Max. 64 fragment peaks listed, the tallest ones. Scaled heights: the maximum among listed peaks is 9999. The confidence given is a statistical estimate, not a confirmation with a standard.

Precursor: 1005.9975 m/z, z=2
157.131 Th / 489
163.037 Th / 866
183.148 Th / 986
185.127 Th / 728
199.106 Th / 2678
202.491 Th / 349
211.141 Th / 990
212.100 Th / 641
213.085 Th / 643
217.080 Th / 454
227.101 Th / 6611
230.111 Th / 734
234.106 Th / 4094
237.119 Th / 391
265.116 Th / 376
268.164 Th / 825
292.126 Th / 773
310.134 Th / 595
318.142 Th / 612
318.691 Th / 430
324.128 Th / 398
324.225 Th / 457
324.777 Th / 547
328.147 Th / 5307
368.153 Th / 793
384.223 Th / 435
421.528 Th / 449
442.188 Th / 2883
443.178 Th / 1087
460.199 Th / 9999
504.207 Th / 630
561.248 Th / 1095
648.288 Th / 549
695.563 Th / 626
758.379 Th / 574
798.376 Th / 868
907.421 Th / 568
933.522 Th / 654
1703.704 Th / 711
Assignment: ALAQTYQMPIIGYTPETN
Certainty: fairly high
Alternatives: -
Formula: C90H139N21O29S | Calculated mass: 2009.9768 Da | Error: +1.8 ppm | Explained intensity: 81% | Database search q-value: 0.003 | Precursor neutral mass: 2009.980 Da | Termini: one end was not made by the enzyme | Stretches of unproven order: A1-L2, A3-Q4, T5-M8, P9-Y13, P15-E16, T17-N18
Interpreted peaks:
157.131 Th / 489 [a2]
163.037 Th / 866 [?]
183.148 Th / 986 [internal-PI-CO]
185.127 Th / 728 [b2]
199.106 Th / 2678 [internal-TP]
202.491 Th / 349 [?]
211.141 Th / 990 [internal-PI]
212.100 Th / 641 [internal-QT-H2O]
213.085 Th / 643 [?]
217.080 Th / 454 [y2-NH3]
227.101 Th / 6611 [internal-PE]
230.111 Th / 734 [internal-QT]
234.106 Th / 4094 [y2]
237.119 Th / 391 [internal-TY-CO]
265.116 Th / 376 [internal-TY]
268.164 Th / 825 [?]
292.126 Th / 773 [internal-YQ]
310.134 Th / 595 [internal-TPE-H2O]
318.142 Th / 612 [?]
318.691 Th / 430 [?]
324.128 Th / 398 [?]
324.225 Th / 457 [internal-PII]
324.777 Th / 547 [?]
328.147 Th / 5307 [internal-TPE]
368.153 Th / 793 [?]
384.223 Th / 435 [b4]
421.528 Th / 449 [?]
442.188 Th / 2883 [y4-H2O]
443.178 Th / 1087 [y4-NH3]
460.199 Th / 9999 [y4]
504.207 Th / 630 [?]
561.248 Th / 1095 [y5]
648.288 Th / 549 [?]
695.563 Th / 626 [?]
758.379 Th / 574 [b7-H2O]
798.376 Th / 868 [?]
907.421 Th / 568 [b8]
933.522 Th / 654 [?]
1703.704 Th / 711 [?]

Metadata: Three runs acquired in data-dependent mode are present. Digestion enzyme: trypsin. Dissociation method: HCD.